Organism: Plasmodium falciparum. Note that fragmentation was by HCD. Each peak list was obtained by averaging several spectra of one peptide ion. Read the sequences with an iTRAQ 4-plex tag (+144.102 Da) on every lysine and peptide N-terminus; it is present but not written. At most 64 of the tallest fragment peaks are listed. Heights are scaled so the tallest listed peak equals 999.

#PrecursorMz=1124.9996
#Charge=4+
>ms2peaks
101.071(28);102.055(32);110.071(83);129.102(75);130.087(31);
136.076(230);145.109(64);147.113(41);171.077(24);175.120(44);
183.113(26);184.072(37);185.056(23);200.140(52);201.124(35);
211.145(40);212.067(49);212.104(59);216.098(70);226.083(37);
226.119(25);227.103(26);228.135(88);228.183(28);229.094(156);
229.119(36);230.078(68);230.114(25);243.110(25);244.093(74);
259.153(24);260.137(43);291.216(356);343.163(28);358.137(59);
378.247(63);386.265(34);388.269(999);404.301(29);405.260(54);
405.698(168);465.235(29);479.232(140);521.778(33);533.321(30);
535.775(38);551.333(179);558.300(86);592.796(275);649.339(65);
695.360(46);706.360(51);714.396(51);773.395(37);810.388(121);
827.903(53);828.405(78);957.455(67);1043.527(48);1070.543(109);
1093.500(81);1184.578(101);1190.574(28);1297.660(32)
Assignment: DIGQHDFININQDYTNSNDNNNNNNEEYTNNYYPK [90%]
Modified residues: only the fixed ones
Molecular formula: C185[13C]6H274N54[15N]2O71
Explained intensity: 79%
Cleavages seen: 15 of 34
Peak labels:
101.071  immonium Q
102.055  immonium E
110.071  immonium H
136.076  immonium Y
145.109  tag ion
200.140  internal-IN-CO
216.098  internal-TN
228.135  internal-IN
229.094  internal-NN
230.078  internal-ND
243.110  internal-NQ
244.093  internal-QD
260.137  b1
291.216  y1
358.137  internal-NQD
388.269  y2
405.698  b6 2+
479.232  b7 2+
533.321  y3-H2O
535.775  b8 2+
551.333  y3
558.300  b4
592.796  b9 2+
649.339  b10 2+
695.360  b5
706.360  b11 2+
714.396  y4
810.388  b6
827.903  b13 2+
828.405  b13 2+ isotope
957.455  b7
1043.527  y7
1070.543  b8
1184.578  b9
1297.660  b10